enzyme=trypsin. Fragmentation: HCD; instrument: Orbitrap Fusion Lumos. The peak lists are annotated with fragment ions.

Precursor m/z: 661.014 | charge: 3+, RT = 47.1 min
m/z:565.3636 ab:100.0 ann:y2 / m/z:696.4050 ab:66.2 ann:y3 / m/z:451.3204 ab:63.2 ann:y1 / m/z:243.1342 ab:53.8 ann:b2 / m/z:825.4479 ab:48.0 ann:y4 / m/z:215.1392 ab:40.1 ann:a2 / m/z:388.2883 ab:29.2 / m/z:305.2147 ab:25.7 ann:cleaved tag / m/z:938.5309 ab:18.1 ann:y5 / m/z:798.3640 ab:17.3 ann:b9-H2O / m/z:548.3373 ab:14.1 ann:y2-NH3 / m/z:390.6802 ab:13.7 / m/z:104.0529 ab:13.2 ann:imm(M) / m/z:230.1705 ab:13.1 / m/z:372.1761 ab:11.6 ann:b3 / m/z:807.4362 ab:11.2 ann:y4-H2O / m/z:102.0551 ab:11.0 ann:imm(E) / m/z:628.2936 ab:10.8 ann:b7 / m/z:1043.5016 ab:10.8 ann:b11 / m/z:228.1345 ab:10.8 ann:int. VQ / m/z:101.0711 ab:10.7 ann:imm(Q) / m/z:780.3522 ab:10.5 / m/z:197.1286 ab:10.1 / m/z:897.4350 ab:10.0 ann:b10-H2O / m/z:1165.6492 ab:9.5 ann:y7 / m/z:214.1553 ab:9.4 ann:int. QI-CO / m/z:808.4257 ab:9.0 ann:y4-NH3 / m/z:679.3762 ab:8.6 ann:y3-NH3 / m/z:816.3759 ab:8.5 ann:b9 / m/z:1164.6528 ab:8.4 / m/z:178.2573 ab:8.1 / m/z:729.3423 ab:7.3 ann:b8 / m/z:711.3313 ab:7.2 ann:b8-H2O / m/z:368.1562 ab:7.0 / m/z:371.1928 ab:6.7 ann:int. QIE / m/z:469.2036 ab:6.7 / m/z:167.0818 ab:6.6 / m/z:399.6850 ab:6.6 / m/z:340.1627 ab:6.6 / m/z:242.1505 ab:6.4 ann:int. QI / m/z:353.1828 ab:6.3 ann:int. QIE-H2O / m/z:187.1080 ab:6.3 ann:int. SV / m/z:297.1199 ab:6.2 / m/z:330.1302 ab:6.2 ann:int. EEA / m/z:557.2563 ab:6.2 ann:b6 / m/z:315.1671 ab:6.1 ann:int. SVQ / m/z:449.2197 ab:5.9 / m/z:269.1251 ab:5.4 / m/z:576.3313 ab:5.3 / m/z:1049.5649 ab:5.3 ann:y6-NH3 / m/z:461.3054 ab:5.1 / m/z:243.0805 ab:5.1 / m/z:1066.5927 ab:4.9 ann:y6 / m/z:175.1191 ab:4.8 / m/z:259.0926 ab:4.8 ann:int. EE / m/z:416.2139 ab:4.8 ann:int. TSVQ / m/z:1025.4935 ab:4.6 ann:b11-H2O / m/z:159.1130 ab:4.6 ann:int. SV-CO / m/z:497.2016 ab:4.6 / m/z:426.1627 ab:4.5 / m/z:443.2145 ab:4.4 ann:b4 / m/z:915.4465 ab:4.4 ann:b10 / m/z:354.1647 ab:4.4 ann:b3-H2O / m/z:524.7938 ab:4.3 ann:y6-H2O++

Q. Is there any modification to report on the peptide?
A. Yes, the peptide is modified: a TMTpro tag on K16.

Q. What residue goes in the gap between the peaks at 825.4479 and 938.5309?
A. Taking the difference yields 113.0830, in agreement with leucine or isoleucine (L/I), residue mass 113.0841.

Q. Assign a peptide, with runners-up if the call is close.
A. {"LEEAGGATSVQIEMNK[TMTpro]": "99%"}